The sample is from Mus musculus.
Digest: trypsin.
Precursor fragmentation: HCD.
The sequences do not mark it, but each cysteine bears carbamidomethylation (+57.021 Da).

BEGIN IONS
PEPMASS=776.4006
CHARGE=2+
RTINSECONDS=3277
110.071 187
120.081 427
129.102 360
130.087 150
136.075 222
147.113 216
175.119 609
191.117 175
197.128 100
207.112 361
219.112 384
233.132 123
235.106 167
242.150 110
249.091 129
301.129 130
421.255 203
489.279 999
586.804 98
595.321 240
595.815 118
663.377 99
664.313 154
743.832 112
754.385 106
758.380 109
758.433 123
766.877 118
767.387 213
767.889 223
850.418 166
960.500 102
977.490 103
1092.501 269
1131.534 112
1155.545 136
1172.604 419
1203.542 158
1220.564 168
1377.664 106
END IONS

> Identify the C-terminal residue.
It is arginine (R).

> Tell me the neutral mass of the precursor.
By the relation M = (m/z − 1.00728) × 2, M is 1550.787 Da.

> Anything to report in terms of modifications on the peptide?
No.

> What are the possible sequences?
SFQPDTGRIEVFR
Conf.: confident
Could also be: none found

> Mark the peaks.
y1 175.119; y3 421.255; y5 663.377; y8++ 489.279; y10++ 595.321; b2 235.106; b10 1131.534; b12 1377.664; y10-NH3 1172.604; y10-NH3++ 586.804; a2 207.112; precursor-H2O++ 767.387; precursor-NH3++ 767.889; immonium F 120.081